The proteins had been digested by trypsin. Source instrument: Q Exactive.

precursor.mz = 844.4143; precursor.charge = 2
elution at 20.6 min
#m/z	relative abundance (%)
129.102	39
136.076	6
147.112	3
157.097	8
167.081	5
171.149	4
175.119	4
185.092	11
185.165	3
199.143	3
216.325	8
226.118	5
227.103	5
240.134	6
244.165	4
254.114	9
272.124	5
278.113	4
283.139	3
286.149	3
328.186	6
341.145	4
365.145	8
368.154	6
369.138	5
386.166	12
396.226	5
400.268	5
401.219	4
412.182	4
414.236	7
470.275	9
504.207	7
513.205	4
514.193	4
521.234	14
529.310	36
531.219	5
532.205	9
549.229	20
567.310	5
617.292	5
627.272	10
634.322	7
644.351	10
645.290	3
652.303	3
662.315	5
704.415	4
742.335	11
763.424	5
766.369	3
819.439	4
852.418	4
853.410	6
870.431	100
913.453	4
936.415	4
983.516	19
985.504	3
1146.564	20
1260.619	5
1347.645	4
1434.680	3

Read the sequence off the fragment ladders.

From precursor m/z 844.4143 and charge 2+, the neutral mass comes to 1686.814 Da.

Reading the y ions from the C-terminus, with water plus a proton (19.018) as the start:
y1 147.112: +128.094 = K
y2 244.165: +97.053 = P
y3 400.268: +156.103 = R
y4 529.310: +129.042 = E
y? 870.431: +341.121 = a stretch of undetermined residues
y? 983.516: +113.085 = L/I
y? 1146.564: +163.048 = Y
y? 1260.619: +114.055 = N
y? 1347.645: +87.026 = S
y? 1434.680: +87.035 = S
Final y -> MH+: 253.14 = a gap, perhaps P + R

What the steps support is [253.14 Da]SSNYL[341.121 Da]ERPK; they leave the rest open. I and L are not distinguished.

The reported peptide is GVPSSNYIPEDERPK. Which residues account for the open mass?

Gap 253.14 -> GVP (253.143)
Gap 341.121 -> PED (341.122)
Calculated mass 1686.821 Da; observed 1686.814 Da.

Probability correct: 99%
Peak annotations: y(1) at 147.112, y(2) at 244.165, y(3) at 400.268, y(4) at 529.310, y(7) at 870.431, y(8) at 983.516, y(9) at 1146.564, y(10) at 1260.619, y(11) at 1347.645, y(12) at 1434.680, y(13)^2+ at 766.369, b(2) at 157.097, y(7)-18 at 852.418, y(7)-17 at 853.410, a(2) at 129.102, PS-18 internal at 167.081, PS internal at 185.092, PE internal at 227.103, PSS-18 internal at 254.114, PSS internal at 272.124, NY internal at 278.113, ER internal at 286.149, SNY internal at 365.145, PSSN internal at 386.166, PSSNY internal at 549.229, PEDER internal at 627.272, PSSNYI internal at 662.315, Y immonium at 136.076